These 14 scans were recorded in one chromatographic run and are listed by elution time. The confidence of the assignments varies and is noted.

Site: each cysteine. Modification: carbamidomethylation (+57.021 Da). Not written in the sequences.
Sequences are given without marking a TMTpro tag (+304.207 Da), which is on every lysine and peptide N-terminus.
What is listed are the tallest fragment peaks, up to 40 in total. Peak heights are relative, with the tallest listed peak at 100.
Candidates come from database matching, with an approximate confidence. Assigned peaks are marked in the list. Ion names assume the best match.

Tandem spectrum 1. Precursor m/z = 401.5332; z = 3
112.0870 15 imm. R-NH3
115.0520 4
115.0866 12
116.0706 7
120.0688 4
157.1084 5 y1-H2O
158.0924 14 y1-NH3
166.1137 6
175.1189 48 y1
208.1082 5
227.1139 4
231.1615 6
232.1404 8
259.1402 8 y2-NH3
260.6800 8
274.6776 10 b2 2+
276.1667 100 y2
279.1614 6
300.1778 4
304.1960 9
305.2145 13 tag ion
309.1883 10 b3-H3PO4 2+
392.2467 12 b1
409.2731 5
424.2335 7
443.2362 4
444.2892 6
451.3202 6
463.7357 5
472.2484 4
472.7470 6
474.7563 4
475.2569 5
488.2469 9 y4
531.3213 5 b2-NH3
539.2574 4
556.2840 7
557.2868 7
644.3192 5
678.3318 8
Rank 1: SRS[+79.9663]PDTR (very high, 98%)

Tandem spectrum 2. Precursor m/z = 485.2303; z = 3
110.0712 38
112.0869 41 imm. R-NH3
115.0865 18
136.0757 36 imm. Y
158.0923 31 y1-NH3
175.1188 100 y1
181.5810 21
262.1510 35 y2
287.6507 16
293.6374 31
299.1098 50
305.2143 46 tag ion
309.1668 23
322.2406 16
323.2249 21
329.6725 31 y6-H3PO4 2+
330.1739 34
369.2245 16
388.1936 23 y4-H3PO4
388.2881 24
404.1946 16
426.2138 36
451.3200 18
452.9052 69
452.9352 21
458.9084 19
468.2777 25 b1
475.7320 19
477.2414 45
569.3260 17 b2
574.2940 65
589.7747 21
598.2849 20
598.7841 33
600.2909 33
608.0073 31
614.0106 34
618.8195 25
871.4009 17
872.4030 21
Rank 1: YTENRGS[+79.9663]SR (high, 90%)

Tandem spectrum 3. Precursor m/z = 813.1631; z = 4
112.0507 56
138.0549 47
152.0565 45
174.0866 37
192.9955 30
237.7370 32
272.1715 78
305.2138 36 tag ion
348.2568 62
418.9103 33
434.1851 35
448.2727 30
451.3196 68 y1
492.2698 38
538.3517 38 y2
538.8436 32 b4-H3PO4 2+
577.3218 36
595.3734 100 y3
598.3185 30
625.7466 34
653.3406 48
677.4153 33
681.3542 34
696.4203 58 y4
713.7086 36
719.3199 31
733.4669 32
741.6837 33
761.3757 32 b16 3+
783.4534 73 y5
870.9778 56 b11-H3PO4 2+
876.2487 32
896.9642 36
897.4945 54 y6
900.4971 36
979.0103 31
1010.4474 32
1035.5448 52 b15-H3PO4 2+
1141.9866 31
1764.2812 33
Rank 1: RKNS[+79.9663]TSSTSNSSAGNNANSTGSK (low, 60%) / RKNSTSSTSNS[+79.9663]SAGNNANSTGSK (very low, 10%) / RKNSTSSTS[+79.9663]NSSAGNNANSTGSK (very low, 5%) / RKNSTSS[+79.9663]TSNSSAGNNANSTGSK (very low, 5%)
The site of the modification is ambiguous.

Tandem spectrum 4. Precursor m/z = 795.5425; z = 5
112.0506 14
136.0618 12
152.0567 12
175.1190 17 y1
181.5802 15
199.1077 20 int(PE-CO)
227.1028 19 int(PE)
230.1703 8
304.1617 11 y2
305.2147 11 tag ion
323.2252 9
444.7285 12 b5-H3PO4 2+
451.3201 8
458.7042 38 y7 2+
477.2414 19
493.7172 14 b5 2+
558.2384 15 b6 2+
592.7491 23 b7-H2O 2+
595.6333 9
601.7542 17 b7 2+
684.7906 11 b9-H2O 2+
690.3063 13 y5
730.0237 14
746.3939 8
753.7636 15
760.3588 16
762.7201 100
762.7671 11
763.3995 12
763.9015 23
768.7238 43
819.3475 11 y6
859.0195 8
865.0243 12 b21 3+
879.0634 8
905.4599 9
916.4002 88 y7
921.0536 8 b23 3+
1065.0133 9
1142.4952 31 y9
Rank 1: QRS[+79.9663]DDESPSTSSGSSDADQRDPAAPEPEEQEER (high, 90%)

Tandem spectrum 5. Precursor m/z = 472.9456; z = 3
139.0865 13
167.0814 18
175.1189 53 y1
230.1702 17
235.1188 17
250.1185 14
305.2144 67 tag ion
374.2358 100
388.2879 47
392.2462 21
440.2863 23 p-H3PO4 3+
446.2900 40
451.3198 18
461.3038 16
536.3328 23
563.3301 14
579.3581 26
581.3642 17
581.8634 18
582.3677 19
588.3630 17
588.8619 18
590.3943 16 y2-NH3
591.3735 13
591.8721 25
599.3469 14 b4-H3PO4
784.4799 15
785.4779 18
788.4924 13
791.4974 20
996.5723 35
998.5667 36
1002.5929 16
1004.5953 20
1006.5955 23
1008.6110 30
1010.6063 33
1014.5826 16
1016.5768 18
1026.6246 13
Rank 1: S[+79.9663]PGAIKR (high, 90%)

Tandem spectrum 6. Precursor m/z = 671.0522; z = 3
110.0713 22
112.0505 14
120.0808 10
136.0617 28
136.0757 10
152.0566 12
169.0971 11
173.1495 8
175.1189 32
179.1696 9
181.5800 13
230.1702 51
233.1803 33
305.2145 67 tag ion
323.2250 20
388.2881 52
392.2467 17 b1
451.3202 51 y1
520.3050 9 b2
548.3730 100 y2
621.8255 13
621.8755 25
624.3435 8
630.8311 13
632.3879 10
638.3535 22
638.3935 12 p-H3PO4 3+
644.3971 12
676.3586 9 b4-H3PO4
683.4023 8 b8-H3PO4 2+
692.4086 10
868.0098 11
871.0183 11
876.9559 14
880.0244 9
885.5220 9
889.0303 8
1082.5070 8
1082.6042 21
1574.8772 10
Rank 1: SQS[+79.9663]SLSGKPK (low, 50%) / SQSS[+79.9663]LSGKPK (very low, 30%) / SQSSLS[+79.9663]GKPK (very low, 15%)
The site of the modification is ambiguous.

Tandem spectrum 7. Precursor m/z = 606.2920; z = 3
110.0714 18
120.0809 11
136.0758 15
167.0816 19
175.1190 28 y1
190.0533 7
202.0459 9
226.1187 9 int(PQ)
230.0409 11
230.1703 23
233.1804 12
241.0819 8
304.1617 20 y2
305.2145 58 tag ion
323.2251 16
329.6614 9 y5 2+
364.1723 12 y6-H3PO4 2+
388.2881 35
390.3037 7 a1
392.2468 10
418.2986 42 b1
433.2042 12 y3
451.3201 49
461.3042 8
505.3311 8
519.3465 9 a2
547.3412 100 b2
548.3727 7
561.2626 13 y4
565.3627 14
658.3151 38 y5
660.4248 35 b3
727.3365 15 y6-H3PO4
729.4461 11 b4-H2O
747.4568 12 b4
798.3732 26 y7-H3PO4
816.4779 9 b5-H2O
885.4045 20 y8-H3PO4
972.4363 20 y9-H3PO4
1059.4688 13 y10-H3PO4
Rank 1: LELSSSAS[+79.9663]PQEER (very high, 99%)

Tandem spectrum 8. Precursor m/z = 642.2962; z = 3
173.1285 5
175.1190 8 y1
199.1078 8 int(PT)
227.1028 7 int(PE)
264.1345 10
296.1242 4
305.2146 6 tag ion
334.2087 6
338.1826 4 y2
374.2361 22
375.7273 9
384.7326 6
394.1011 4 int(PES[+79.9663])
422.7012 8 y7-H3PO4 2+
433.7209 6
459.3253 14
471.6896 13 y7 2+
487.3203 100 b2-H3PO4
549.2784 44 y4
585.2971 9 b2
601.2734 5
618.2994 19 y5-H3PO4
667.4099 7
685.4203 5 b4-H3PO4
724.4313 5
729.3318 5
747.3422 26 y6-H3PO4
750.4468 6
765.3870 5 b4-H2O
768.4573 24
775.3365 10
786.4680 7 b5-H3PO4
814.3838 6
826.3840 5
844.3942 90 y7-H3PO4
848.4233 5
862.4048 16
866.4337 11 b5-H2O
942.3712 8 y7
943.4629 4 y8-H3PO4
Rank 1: S[+79.9663]LPTTVPES[+79.9663]PNYR (very high, 99%)

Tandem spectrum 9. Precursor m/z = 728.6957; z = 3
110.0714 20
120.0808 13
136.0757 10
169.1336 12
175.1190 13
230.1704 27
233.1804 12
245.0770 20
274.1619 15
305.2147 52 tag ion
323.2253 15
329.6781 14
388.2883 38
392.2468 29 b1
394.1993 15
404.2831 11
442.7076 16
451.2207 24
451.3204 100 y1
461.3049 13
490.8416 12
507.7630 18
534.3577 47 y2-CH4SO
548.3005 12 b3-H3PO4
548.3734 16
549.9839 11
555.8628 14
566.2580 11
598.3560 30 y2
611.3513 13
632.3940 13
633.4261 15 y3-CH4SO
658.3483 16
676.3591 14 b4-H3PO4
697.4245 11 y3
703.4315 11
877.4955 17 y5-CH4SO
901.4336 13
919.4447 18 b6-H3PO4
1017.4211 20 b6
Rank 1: SSS[+79.9663]QENLLDEVM[+15.9949]K (low, 60%) / SS[+79.9663]SQENLLDEVM[+15.9949]K (very low, 35%)
The site of the modification is ambiguous.

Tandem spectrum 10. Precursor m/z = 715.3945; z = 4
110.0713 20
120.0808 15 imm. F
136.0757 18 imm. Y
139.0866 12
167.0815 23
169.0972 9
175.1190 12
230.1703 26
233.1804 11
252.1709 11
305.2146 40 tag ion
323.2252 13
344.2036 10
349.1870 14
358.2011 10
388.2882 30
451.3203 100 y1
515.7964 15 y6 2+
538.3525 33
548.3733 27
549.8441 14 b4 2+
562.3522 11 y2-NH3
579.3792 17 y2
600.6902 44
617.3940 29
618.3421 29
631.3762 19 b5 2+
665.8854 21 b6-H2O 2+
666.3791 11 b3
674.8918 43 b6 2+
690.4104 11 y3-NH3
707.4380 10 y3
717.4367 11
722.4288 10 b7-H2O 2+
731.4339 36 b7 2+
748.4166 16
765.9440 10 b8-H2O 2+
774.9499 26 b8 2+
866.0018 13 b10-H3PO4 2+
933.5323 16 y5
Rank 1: FVDKYSISLS[+79.9663]PPEQQK (moderate, 70%) / FVDKYS[+79.9663]ISLSPPEQQK (very low, 20%) / FVDKYSIS[+79.9663]LSPPEQQK (very low, 10%)
The site of the modification is ambiguous.

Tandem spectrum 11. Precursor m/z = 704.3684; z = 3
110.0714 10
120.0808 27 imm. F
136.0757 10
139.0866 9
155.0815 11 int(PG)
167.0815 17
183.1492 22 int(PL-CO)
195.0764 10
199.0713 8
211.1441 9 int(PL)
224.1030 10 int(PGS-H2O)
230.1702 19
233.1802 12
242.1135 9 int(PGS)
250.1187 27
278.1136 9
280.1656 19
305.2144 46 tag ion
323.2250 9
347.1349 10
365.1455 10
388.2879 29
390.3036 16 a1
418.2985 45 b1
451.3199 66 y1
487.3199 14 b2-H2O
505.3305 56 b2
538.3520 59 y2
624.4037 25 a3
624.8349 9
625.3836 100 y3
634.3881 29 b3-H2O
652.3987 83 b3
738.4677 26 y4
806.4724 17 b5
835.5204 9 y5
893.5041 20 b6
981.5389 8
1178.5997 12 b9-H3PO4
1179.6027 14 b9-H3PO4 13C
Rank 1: ISFPGSSES[+79.9663]PLSSK (moderate, 80%) / ISFPGSS[+79.9663]ESPLSSK (very low, 15%)
The site of the modification is ambiguous.

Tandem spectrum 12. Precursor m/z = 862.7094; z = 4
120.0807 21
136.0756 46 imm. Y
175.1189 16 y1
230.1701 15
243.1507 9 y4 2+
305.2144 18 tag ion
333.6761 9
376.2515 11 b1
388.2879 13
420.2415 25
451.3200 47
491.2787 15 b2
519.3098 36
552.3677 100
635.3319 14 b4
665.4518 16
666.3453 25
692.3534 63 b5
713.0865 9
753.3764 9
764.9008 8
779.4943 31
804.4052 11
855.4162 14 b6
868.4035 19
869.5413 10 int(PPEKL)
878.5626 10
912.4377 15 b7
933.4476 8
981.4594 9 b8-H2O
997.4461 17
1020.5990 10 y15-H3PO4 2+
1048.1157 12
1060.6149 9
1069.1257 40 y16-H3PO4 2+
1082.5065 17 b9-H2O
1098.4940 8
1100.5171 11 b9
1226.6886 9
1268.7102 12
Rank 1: ADGSGYGSTLPPEKLPYLVELS[+79.9663]PGRR (high, 90%)

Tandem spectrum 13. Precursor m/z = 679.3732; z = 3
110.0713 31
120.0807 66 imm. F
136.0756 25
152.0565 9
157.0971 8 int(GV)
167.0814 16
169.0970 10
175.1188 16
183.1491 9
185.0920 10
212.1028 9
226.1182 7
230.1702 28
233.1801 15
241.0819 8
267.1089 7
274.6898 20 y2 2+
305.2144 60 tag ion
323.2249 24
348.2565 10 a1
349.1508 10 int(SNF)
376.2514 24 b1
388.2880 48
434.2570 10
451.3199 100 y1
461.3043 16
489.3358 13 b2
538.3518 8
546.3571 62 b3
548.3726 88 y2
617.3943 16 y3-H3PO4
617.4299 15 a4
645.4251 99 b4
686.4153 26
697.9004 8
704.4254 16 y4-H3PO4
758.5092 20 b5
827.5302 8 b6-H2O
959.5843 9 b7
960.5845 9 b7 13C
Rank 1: ALGVISNFQSS[+79.9663]PK (high, 95%)

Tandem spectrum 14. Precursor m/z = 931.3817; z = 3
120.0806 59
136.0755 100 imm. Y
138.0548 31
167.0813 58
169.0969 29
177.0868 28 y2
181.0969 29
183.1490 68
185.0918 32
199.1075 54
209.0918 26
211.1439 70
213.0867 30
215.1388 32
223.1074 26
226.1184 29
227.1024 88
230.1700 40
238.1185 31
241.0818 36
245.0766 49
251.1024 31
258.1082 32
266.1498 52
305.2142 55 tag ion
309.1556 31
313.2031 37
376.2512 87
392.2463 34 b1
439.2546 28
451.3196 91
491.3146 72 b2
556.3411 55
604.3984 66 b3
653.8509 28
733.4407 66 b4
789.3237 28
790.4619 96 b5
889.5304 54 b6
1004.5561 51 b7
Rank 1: SVIEGVDEDS[+79.9663]DISDDEPS[+79.9663]VYSA (low, 50%) / SVIEGVDEDSDIS[+79.9663]DDEPS[+79.9663]VYSA (very low, 20%) / SVIEGVDEDS[+79.9663]DIS[+79.9663]DDEPSVYSA (very low, 10%)
The site of the modification is ambiguous.

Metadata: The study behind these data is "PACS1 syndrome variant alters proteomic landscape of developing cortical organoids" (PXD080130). The sample analysed here came from Homo sapiens. Proteolysis: trypsin. Spectra were recorded on Orbitrap Fusion Lumos using HCD fragmentation.